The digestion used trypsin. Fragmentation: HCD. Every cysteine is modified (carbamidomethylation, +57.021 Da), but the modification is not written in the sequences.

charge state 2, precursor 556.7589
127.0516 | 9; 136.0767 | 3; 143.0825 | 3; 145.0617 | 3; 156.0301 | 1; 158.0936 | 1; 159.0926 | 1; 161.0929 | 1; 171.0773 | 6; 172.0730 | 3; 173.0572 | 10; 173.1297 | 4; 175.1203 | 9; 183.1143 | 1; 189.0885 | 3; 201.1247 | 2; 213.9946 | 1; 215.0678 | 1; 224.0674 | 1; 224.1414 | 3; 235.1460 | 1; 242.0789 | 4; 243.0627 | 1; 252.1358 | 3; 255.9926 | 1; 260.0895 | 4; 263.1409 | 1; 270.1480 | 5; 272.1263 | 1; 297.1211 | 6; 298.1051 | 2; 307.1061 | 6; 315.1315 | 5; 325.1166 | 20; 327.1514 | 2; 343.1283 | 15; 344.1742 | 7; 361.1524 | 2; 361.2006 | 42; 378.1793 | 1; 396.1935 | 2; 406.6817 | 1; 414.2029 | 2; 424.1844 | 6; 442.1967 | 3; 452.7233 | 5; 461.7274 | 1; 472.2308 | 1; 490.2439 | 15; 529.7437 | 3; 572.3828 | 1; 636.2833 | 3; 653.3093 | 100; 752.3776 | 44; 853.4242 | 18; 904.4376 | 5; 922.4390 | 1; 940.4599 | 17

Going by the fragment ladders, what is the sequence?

The neutral mass of the precursor (m/z 556.7589, 2+) is 1111.503 Da.

Take water plus a proton (19.018) as the start and read the y series from the C-terminus:
y1 175.1203: +156.1025 = R
y2 361.2006: +186.0803 = W
y3 490.2439: +129.0433 = E
y4 653.3093: +163.0654 = Y
y5 752.3776: +99.0683 = V
y6 853.4242: +101.0466 = T
y7 940.4599: +87.0357 = S
From the last y ion to the intact peptide (MH+): 172.05 = a gap (could be D + G, in either order)

The b ladder begins at 1.007 (a proton) and is read from the N-terminus:
b2 173.0572: +172.0499 = a gap (could be D + G, in either order)
b3 260.0895: +87.0323 = S

From these steps alone: <gap 172.0499>STVYEWR.

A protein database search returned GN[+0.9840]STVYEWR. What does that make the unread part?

Gap 172.0499 -> GN[+0.9840] (172.048)
Calculated mass 1111.493 Da; observed 1111.503 Da.

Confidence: almost certain, 99%
Fragment ions:
653.3093	y4
752.3776	y5
361.2006	y2
853.4242	y6
940.4599	y7
490.2439	y3
343.1283	b4-H2O
173.0572	b2
175.1203	y1
344.1742	y2-NH3
171.0773	int(ST-H2O)
242.0789	b3-H2O
260.0895	b3
173.1297	int(TV-CO)
189.0885	int(ST)
145.0617	a2
442.1967	b5-H2O
136.0767	immonium Y
636.2833	y4-NH3
201.1247	int(TV)
158.0936	y1-NH3
235.1460	int(VY-CO)
161.0929	int(ST-CO)
472.2308	y3-H2O
156.0301	b2-NH3
461.7274	y7-H2O^2
243.0627	b3-NH3
159.0926	immonium W
263.1409	int(VY)
183.1143	int(TV-H2O)